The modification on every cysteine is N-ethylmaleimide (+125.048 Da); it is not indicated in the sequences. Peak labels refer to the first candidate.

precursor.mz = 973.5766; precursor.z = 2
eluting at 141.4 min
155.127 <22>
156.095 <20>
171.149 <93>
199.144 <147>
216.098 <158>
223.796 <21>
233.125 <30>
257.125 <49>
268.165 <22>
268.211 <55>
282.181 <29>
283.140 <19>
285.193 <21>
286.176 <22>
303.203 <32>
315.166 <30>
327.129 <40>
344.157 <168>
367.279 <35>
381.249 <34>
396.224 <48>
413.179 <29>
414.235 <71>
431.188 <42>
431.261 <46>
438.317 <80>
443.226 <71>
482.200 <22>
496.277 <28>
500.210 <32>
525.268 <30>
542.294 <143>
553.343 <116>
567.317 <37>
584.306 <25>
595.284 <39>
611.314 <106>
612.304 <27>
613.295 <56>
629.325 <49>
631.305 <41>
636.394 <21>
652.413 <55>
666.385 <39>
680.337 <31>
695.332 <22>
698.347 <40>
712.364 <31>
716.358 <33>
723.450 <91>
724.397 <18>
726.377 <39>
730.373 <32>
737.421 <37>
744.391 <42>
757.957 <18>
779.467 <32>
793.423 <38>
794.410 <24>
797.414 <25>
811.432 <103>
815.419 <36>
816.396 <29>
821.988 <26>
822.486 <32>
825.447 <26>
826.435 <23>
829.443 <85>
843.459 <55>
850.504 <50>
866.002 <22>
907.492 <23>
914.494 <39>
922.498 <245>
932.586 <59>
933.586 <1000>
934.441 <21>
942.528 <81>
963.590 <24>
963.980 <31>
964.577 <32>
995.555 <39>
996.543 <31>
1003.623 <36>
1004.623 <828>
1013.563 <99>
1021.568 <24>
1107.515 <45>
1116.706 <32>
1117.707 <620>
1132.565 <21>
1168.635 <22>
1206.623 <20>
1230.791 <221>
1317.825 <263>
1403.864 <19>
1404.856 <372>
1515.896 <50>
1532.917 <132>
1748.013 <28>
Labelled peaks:
155.127 y1+ +K[Label:13C(6)15N(2)]
268.211 y2+ +L
367.279 y3+ +V
438.317 y4+ +A
553.343 y5+ +D
652.413 y6+ +V
723.450 y7+ +A
933.586 y9+ +PI
1004.623 y10+ +A
1117.707 y11+ +L
1230.791 y12+ +L
1317.825 y13+ +S
1404.856 y14+ +S
1532.917 y15+ +Q
1748.013 y17+ +SQ
199.144 b2+ +VV
286.176 b3+ +S
414.235 b4+ +Q
542.294 b5+ +Q
629.325 b6+ +S
716.358 b7+ +S
829.443 b8+ +L
942.528 b9+ +L
1013.563 b10+ +A
1515.896 y15-NH3+
757.957 y15-H2O++
821.988 y16-H2O++
268.165 b3-H2O+
396.224 b4-H2O+
525.268 b5-NH3+
611.314 b6-H2O+
612.304 b6-NH3+
698.347 b7-H2O+
811.432 b8-H2O+
995.555 b10-H2O+
996.543 b10-NH3+
171.149 a2+
964.577 precursor-H2O++
216.098 SQ internal
257.125 QQ internal
282.181 LAP internal
315.166 VSQ internal
344.157 SQQ internal
381.249 PIAV internal
431.188 SQQS internal
443.226 VSQQ internal
496.277 PIAVD internal
567.317 PIAVDA internal
822.486 y16-H2O++ M+1
Peptide call: VVSQQSSLLAPIAVDAVLK[Label:13C(6)15N(2)]
Conf.: confident
Modified residues: a heavy SILAC label on K19
Formula: C81[13C]6H152N20[15N]2O27
Calculated monoisotopic mass: 1945.1339 Da
Precursor mass error: +2.4 ppm
Cleavages seen: 16 of 18
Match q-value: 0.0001
Observed mass: 1945.139 Da

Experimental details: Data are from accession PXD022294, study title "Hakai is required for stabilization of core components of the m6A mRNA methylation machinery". The specimen is from Drosophila melanogaster. Experimental condition: strain: S2R+; material: cells; silac mix: Hakai knockdown (heavy) vs lacZ control knockdown (light), forward. Proteolytic enzyme: trypsin. Instrument: Q Exactive Plus; fragmentation: HCD.